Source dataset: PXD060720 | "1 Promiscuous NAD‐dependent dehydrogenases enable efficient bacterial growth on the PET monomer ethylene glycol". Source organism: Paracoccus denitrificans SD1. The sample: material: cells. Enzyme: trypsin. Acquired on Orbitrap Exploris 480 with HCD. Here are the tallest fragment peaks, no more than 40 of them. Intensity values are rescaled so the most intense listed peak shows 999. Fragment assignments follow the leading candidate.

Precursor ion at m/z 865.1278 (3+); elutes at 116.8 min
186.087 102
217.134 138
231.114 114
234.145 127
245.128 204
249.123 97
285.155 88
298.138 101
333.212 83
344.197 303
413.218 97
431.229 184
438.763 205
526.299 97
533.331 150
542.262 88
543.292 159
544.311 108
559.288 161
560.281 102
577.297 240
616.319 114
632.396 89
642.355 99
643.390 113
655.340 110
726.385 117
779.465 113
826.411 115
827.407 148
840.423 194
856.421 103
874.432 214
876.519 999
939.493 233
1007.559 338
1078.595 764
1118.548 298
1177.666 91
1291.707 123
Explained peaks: y2 at 234.145; y3 at 333.212; y5 at 533.331; y6 at 632.396; y7 at 779.465; y8 at 876.519; y8++ at 438.763; y9 at 1007.559; y10 at 1078.595; y11 at 1177.666; y12 at 1291.707; b2 at 249.123; b5 at 577.297; b8 at 874.432; b10 at 1118.548; b2-H2O at 231.114; b3-H2O at 344.197; b4-H2O at 431.229; b5-H2O at 559.288; b8-H2O at 856.421; AN internal at 186.087; PF-CO internal at 217.134; PF internal at 245.128; ANV internal at 285.155; PEA internal at 298.138; PEAPF internal at 542.262; PFLAN internal at 543.292; PFVSI internal at 544.311; PEAPFL internal at 655.340
ID: FTLSQPEAPFLANVAMPFVSIVSK
Probability: 99%
Competing matches: nothing close
Molecular formula: C122H189N27O33S
Calculated monoisotopic mass: 2592.3662 Da
Error: -1.8 ppm
Share of listed intensity explained: 80%
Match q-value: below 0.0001
From protein: Extracellular solute-binding protein, family 5 (Pden_1671, A1B2M4)
Species: Paracoccus denitrificans
Neutral mass: 2592.362 Da
Residues the ladder does not order: F1-T2, L3-Q5, P6-A8, P9-F10, L11-A12, S20-I21, S23-K24